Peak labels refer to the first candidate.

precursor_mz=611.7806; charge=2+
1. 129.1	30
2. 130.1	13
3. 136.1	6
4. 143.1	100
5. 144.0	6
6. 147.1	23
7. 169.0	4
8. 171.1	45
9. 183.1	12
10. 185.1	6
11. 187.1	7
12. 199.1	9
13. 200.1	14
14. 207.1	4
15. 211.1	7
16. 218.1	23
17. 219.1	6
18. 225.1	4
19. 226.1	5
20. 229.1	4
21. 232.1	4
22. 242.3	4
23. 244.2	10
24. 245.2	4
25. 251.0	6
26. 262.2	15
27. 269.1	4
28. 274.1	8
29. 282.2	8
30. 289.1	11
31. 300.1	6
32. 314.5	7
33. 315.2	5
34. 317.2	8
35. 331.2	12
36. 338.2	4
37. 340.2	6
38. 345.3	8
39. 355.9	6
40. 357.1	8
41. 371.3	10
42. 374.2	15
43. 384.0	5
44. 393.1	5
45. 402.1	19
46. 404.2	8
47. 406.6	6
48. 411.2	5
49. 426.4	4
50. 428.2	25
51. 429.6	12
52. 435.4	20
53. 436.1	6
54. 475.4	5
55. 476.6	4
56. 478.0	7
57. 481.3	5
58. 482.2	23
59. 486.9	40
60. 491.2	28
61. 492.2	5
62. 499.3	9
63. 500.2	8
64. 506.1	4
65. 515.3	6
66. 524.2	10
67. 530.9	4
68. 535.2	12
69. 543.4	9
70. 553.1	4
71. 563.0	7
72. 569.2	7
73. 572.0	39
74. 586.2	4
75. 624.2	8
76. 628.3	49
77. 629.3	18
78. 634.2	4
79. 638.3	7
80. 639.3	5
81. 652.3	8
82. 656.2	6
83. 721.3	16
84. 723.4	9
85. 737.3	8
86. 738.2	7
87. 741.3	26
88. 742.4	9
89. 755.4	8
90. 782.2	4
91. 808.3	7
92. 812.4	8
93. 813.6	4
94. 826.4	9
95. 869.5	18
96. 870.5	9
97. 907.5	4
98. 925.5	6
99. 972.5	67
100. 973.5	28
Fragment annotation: 129.1 -> y1-H2O | 143.1 -> a2 | 147.1 -> y1 | 171.1 -> b2 | 200.1 -> y2-H2O | 218.1 -> y2 | 274.1 -> b3 | 300.1 -> y3-NH3 | 317.2 -> y3 | 331.2 -> b4 | 374.2 -> a5 | 402.1 -> b5 | 404.2 -> y4 | 515.3 -> b6 | 634.2 -> b7-H2O | 652.3 -> b7 | 721.3 -> b8-H3PO4 | 723.4 -> y7-H3PO4 | 808.3 -> b9-H3PO4 | 907.5 -> b10-H3PO4
Best candidate: GLCGAIHS[+79.9663]SVAK - 80%; else GLCGAIHSS[+79.9663]VAK - 20%
Protein's organism: Rattus norvegicus
Measured neutral mass: 1221.547 Da

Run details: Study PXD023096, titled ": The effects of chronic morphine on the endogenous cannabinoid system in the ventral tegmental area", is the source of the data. The specimen is from Rattus norvegicus. The study asks how repeated (sustained) morphine exposure alters the endogenous cannabinoid system in the rat ventral tegmental area. Ventral tegmental area tissue from rats given morphine or saline twice daily for five days was compared by label-free proteomics: eight rats, each lane cut into seven gel slices. The sample: strain: Sprague Dawley; material: ventral tegmental area tissue; extract: RIPA lysate, SDS-PAGE in-gel trypsin digest. Data were collected on Orbitrap Fusion Lumos. Fragments were measured at unit resolution, so match them within 0.5 m/z.